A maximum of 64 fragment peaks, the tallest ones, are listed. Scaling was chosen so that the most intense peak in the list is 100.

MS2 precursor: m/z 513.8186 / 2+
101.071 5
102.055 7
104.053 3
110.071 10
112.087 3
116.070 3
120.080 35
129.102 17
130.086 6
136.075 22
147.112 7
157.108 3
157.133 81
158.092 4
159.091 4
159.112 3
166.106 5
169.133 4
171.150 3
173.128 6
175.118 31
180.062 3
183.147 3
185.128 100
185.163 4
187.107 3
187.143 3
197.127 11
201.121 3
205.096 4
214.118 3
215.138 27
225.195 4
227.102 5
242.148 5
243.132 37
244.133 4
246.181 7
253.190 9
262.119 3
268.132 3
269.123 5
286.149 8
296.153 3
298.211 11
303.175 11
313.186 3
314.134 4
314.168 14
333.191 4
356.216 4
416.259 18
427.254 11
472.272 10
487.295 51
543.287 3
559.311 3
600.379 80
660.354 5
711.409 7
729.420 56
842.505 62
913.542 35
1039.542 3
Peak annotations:
y1 +R: 175.118
y2 +Q: 303.175
y3 +L: 416.259
y4 +A: 487.295
y5 +I: 600.379
y6 +E: 729.420
y7 +L: 842.505
y8 +A: 913.542
b2 +IA: 185.128
b3 +L: 298.211
b4 +E: 427.254
y1-18: 157.108
y1-17: 158.092
y2-17: 286.149
y6-18: 711.409
a2: 157.133
internal-LE-28: 215.138
internal-LQ: 242.148
internal-LE: 243.132
internal-ALQ: 313.186
internal-ALE: 314.168
internal-LEI: 356.216
imm. Q: 101.071
imm. E: 102.055
imm. R-17: 112.087
Peptide: IALEIALQR (99%)
Modified residues: none
Calculated mass: 1025.6233 Da
Share of listed intensity explained: 74%
Bond coverage: 8 of 8
Residues the ladder does not order: none

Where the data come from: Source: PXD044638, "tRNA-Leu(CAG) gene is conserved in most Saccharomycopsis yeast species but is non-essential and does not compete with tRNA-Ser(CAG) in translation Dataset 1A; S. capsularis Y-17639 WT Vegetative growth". Sample species: Saccharomycopsis capsularis. Experimental condition: strain: NRRL Y-17639; genotype: wild type; material: cells; medium: YPD agar; time: vegetative growth, 3 days. Digestion of the proteins employed trypsin. Acquired on Q Exactive with HCD.